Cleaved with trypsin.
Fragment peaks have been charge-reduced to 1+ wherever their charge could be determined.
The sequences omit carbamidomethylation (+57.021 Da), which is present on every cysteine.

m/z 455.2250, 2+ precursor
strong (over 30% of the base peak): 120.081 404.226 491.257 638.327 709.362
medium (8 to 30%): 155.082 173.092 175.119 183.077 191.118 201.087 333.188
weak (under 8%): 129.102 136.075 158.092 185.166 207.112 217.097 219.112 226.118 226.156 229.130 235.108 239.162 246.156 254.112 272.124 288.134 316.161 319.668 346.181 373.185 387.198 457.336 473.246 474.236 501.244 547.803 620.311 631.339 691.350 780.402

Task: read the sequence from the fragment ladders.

Since the precursor at m/z 455.2250 has charge 2+, its neutral mass is 908.435 Da.

y series from the C-terminal end, starting value H2O + H+ (19.018):
y1 175.119: +156.101 = R
y2 246.156: +71.037 = A
y3 333.188: +87.032 = S
y4 404.226: +71.038 = A
y5 491.257: +87.031 = S
y6 638.327: +147.070 = F
y7 709.362: +71.035 = A
y8 780.402: +71.040 = A
Final y -> MH+: 129.04 = E

b ladder as read from the N-terminus, with a proton (1.007) as the base:
b2 201.087: +200.080 = tentatively A + E, order unknown
b3 272.124: +71.037 = A

Matched peptide: EAAFSASAR. Calculated mass: 908.435 Da.

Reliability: 0.99
Marked peaks: 175.119: y(1); 246.156: y(2); 333.188: y(3); 404.226: y(4); 491.257: y(5); 638.327: y(6); 319.668: y(6)^2; 709.362: y(7); 780.402: y(8); 201.087: b(2); 272.124: b(3); 158.092: y(1)-NH3; 229.130: y(2)-NH3; 316.161: y(3)-NH3; 387.198: y(4)-NH3; 473.246: y(5)-H2O; 474.236: y(5)-NH3; 620.311: y(6)-H2O; 691.350: y(7)-H2O; 346.181: y(7)-H2O^2; 183.077: b(2)-H2O; 254.112: b(3)-H2O; 173.092: a(2); 191.118: int AF-CO; 207.112: int FS-CO; 217.097: int FS-H2O; 219.112: int AF; 235.108: int FS; 120.081: immonium F